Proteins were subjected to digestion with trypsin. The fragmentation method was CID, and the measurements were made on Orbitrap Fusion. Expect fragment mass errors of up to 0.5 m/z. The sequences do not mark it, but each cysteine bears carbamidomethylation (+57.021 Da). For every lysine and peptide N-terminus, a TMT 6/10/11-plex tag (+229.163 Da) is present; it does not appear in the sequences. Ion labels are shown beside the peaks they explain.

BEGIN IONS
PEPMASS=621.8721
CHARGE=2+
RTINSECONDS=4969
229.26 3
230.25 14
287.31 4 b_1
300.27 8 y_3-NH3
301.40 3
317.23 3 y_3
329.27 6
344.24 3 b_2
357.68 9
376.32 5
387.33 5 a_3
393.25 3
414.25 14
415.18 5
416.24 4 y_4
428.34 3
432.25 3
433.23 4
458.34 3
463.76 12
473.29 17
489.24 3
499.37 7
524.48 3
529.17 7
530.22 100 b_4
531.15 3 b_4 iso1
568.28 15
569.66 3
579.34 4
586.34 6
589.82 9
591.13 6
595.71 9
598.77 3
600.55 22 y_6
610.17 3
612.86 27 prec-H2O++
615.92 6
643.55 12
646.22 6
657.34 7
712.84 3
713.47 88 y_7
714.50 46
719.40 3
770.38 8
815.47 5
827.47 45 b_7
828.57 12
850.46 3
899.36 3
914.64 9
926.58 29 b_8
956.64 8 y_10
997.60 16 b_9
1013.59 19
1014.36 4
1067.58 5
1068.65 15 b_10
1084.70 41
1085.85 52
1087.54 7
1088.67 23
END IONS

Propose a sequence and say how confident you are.
GGADIALVAAR
Confidence: confident